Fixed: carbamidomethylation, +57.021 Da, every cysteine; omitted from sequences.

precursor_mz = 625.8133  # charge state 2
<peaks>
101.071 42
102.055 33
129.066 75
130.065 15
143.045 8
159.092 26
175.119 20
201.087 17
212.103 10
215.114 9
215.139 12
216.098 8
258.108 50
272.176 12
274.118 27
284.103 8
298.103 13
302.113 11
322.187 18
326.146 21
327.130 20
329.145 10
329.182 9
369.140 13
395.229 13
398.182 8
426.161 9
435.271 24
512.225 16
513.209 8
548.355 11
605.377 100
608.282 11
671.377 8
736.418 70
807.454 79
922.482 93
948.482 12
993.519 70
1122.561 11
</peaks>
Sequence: GAEADAMGLLFR
How sure: high
Modified residues: none
Calculated mass: 1249.6125 Da
Error: -0.4 ppm
Explained intensity: 71%
Bonds covered: 10 of 11
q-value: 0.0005
Precursor neutral mass: 1249.612 Da
Marked peaks: 101.071: a2+, 102.055: E immonium, 129.066: b2+, 175.119: y1+, 201.087: internal AE, 258.108: b3+, 322.187: y2+, 329.145: b4+, 426.161: b5-H2O+, 435.271: y3+, 548.355: y4+, 605.377: y5+, 736.418: y6+, 807.454: y7+, 922.482: y8+, 993.519: y9+, 1122.561: y10+

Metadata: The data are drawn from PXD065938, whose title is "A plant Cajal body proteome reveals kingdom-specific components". Taxon: Nicotiana benthamiana. Sample details: material: leaf; extract: streptavidin-enriched biotinylated proteins; treatment: biotin labelling; method: Q Exactive HF, top7; pooled peak list. Digestion was done with trypsin. Where isotope peaks gave a fragment's charge, it was converted to its singly charged m/z.